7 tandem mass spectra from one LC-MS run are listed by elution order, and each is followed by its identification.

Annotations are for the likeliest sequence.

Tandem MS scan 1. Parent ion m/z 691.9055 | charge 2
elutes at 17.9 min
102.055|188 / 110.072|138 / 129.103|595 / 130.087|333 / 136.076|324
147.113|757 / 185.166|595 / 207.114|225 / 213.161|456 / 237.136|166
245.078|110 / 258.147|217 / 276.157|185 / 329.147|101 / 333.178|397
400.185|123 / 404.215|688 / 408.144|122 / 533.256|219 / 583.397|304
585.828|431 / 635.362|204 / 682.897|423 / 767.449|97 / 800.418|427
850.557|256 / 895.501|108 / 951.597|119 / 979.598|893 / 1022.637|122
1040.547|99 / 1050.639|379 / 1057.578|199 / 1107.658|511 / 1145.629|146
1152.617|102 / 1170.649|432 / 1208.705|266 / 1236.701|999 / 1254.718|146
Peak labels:
102.055,immonium E
129.103,y1-H2O
130.087,y1-NH3
147.113,y1
185.166,a2
213.161,b2
258.147,y2-H2O
276.157,y2
333.178,y3
404.215,y4
533.256,y5
583.397,b5
585.828,y11^2
635.362,y12^2
682.897,p-H2O^2
800.418,y8
850.557,b8
951.597,a9
979.598,b9
1022.637,a10
1040.547,y10-NH3
1050.639,b10
1057.578,y10
1107.658,b11
1170.649,y11
1208.705,a12
1236.701,b12
Plausible peptides:
1. LVLTRPAVEAGEK	99%
Elemental formula: C61H107N17O19 | Precursor neutral mass: 1381.796 Da

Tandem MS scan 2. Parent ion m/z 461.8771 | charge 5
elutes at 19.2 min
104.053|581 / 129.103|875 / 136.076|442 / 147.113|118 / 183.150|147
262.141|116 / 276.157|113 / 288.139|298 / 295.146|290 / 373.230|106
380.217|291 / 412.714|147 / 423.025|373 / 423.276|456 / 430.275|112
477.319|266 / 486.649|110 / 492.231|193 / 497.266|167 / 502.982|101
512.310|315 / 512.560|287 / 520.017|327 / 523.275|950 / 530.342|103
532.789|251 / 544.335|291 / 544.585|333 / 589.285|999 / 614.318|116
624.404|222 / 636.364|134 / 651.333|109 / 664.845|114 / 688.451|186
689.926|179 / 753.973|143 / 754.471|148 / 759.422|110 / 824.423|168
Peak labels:
104.053,immonium M
129.103,y1-H2O
147.113,y1
276.157,y2
295.146,y5^2
373.230,b3
492.231,y4
502.982,b13^3
512.310,b4-NH3
589.285,y5
689.926,b12^2
753.973,b13^2
754.471,b13^2 13C
Plausible peptides:
1. MKIRPLGERVVVKPLPSEEK	90%
Elemental formula: C103H181N29O28S | Precursor neutral mass: 2304.349 Da

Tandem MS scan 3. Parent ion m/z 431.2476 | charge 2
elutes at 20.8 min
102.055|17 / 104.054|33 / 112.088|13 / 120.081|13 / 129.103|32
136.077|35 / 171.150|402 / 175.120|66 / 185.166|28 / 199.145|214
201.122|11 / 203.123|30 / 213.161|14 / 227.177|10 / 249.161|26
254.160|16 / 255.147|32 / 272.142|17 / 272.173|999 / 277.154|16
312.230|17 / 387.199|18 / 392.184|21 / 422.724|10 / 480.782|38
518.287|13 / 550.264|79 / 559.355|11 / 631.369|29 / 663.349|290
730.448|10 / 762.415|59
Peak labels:
112.088,immonium R-NH3
136.077,immonium Y
171.150,a2
175.120,y1
185.166,VL-CO internal
199.145,b2
213.161,VL internal
249.161,LY-CO internal
254.160,y2-H2O
255.147,y2-NH3
272.173,y2
277.154,LY internal
312.230,b3
387.199,y3
392.184,LYD internal
550.264,y4
663.349,y5
762.415,y6
Plausible peptides:
1. VVLYDPR	99%
Elemental formula: C40H64N10O11 | Precursor neutral mass: 860.481 Da

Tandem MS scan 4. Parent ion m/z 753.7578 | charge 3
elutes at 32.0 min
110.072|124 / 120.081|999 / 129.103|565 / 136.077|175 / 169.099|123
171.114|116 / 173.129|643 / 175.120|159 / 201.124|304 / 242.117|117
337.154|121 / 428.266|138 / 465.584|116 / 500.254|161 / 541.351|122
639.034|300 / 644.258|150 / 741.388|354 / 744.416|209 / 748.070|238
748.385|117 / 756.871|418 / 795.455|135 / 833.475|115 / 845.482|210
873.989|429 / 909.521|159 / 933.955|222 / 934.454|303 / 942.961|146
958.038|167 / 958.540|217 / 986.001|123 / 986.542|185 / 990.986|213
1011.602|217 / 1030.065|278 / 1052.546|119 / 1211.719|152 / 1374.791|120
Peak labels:
136.077,immonium Y
173.129,a2
175.120,y1
201.124,b2
242.117,SGP internal
428.266,y4
541.351,y5
748.070,p-NH3^3
845.482,y16^2
873.989,y17^2
909.521,y18^2
958.038,y19^2
958.540,y19^2 13C
986.542,y20^2
1011.602,y10
1030.065,y21^2
1211.719,y12
1374.791,y13
Plausible peptides:
1. SISGPAGTTLYTVGAVKDIPGVR	90%
Elemental formula: C100H167N27O32 | Precursor neutral mass: 2258.252 Da

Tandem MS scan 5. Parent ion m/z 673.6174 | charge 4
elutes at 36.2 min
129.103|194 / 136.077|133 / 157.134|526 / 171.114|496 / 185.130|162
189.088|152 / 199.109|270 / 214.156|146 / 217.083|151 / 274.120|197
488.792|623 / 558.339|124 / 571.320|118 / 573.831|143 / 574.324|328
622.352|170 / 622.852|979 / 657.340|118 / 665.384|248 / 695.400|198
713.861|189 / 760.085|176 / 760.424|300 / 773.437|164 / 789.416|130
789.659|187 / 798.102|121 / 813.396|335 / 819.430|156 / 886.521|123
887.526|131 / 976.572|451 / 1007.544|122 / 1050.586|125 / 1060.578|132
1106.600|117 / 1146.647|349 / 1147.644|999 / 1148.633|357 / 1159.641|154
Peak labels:
136.077,immonium Y
157.134,a2
185.130,b2
488.792,y9^2
558.339,y5
573.831,y11^2
695.400,y6
760.085,y20^3
760.424,y20^3 13C
798.102,y21^3
976.572,y9
Plausible peptides:
1. AIDNPVNYRYPLEGLPALHQALAR	90%
Elemental formula: C122H191N35O34 | Precursor neutral mass: 2690.440 Da

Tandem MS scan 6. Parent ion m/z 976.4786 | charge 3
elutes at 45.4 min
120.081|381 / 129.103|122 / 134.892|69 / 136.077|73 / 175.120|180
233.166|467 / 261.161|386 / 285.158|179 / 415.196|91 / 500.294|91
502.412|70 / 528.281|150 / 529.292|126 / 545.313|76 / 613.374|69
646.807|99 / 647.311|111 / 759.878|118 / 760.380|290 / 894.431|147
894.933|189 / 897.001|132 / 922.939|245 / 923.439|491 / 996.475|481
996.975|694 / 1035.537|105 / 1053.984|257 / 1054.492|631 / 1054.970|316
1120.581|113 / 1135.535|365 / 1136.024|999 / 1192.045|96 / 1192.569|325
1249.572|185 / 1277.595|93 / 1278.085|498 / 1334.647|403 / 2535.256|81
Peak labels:
120.081,immonium F
136.077,immonium Y
175.120,y1
233.166,a2
261.161,b2
285.158,LGN internal
528.281,b5-NH3
545.313,b5
759.878,y12^2
760.380,y6
894.431,y15^2
894.933,y15^2 13C
922.939,y16^2
923.439,y16^2 13C
996.475,y17^2
996.975,y17^2 13C
1053.984,y18^2
1054.492,y18^2 13C
1135.535,y19^2
1192.045,y20^2
1277.595,y22^2
Plausible peptides:
1. FLLGNLYDFGPGDQVPYDRLPEMDR	90%
Elemental formula: C133H195N33O40S | Precursor neutral mass: 2926.414 Da

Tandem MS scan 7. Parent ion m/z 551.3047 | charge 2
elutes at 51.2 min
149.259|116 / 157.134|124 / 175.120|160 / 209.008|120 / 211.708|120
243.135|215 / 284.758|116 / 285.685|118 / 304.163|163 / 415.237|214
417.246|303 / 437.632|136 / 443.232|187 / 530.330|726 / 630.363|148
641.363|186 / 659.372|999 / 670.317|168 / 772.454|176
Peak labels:
175.120,y1
243.135,LE internal
304.163,y2
415.237,a4
417.246,y3
443.232,b4
530.330,y4
641.363,y5-H2O
659.372,y5
772.454,y6
Plausible peptides:
1. (-17.03)-QFALELLER	99%
Elemental formula: C51H80N12O15 | Precursor neutral mass: 1100.595 Da

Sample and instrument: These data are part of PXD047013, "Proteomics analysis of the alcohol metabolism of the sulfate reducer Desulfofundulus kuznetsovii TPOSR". The biological material was derived from Desulfofundulus sp. TPOSR. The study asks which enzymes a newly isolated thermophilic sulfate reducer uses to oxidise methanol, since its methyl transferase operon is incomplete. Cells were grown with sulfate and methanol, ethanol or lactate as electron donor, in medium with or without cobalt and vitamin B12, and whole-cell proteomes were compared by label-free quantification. Sample conditions: strain: TPOSR (DSM 110707); genome: GCF_011393055.1; material: cells; treatment: lactate (20 mM) as electron donor; time: mid-exponential phase. Digestion: trypsin. Mass spectrometer: Orbitrap Exploris 480. Fragmentation method: HCD.